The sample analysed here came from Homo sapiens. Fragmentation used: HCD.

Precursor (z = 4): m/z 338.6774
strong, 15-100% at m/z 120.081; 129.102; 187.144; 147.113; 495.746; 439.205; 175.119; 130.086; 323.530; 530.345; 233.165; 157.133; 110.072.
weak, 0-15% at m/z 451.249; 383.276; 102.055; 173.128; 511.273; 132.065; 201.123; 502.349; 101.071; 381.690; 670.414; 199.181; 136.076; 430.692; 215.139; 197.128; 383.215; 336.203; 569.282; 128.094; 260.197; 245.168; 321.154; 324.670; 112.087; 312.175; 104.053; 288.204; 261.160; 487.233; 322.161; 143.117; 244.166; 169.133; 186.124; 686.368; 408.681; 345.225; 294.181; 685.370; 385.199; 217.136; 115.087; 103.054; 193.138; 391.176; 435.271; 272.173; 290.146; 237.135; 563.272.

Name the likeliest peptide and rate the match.
TLFLDNHQAHR
Assignment confidence: 99%

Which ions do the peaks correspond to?
120.081 imm F, 187.144 a2, 495.746 y8++, 439.205 y7++, 175.119 y1, 233.165 internal-LF-CO, 110.072 imm H, 511.273 y4, 101.071 imm Q, 381.690 y6++, 430.692 y7-NH3++, 215.139 b2, 197.128 b2-H2O, 383.215 y3, 569.282 y9++, 324.670 y5++, 112.087 imm R-NH3, 312.175 y2, 261.160 internal-LF, 487.233 y8-NH3++